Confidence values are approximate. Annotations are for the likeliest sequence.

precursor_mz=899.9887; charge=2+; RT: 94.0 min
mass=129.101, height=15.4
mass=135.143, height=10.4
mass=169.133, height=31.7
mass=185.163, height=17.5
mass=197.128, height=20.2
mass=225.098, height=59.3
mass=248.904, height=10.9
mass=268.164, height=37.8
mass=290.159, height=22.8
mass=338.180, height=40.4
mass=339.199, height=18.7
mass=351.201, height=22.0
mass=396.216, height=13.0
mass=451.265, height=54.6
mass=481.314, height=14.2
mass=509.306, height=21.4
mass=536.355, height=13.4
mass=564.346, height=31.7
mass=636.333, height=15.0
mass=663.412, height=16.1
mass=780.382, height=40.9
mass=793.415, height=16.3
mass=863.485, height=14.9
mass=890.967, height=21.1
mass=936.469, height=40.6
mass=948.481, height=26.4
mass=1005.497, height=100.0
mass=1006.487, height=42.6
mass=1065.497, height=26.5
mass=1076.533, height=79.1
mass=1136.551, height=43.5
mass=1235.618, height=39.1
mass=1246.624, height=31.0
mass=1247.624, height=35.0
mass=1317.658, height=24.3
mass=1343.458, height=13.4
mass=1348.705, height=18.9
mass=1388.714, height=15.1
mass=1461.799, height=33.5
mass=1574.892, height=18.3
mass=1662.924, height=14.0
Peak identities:
y3 351.201
y6 636.333
y8 780.382
y10 936.469
y12 1136.551
y13 1235.618
y14 1348.705
y15 1461.799
b2 225.098
b3 338.180
b4 451.265
b5 564.346
b6 663.412
b8 863.485
y1-18 129.101
a5 536.355
precursor-18^2 890.967
Ranking:
  HSIIIVAEGVGSGVEFGK | high, 99%
PTMs: none
Molecular formula: C81H131N21O25
Monoisotopic mass: 1797.9625 Da
Explained intensity: 44%
From protein: ATP-dependent 6-phosphofructokinase (pfkA, A0ABM5LZW5)
Species: Bacillus atrophaeus

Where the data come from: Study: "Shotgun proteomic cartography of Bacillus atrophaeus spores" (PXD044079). Material from Bacillus atrophaeus ATCC 9372 was analysed. Shotgun proteomics was used to catalogue the proteome of Bacillus atrophaeus spores, a biological indicator used to test decontamination procedures. Four spore protein samples were analysed. Recorded for this sample: strain: ATCC 9372; material: spores; extract: SDS-PAGE single band, trypsin digest. For digestion, trypsin was used. Spectrometer: Q Exactive HF.